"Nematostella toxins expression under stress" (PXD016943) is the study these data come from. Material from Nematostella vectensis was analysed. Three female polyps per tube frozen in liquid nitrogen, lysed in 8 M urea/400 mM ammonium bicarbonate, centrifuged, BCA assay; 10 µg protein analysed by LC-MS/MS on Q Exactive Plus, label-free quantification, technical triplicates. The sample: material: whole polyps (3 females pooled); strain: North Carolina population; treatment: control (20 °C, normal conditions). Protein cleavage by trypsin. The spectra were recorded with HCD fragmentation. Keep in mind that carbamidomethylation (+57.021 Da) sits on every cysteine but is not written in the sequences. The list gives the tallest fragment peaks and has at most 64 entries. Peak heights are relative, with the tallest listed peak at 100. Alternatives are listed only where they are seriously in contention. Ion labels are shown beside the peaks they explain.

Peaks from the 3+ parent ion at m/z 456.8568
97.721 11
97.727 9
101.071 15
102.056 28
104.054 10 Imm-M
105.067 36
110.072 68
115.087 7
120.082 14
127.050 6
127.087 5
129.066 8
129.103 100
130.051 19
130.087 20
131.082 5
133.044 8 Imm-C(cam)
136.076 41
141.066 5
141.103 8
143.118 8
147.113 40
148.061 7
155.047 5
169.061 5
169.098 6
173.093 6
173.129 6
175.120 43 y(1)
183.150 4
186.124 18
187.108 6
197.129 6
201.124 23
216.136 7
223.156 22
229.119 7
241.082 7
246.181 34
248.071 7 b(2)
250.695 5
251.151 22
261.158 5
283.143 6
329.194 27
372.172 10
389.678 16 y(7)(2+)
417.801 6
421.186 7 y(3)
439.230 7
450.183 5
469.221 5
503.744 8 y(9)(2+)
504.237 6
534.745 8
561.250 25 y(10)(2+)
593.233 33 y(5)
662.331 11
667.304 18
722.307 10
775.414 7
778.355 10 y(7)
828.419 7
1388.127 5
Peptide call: SCDLDGKGDMDR 0.98
Monoisotopic mass: 1367.5446 Da | Error: +2.9 ppm | Intensity explained: 17% | Bonds covered: 6 of 11 | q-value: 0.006 | Precursor neutral mass: 1367.549 Da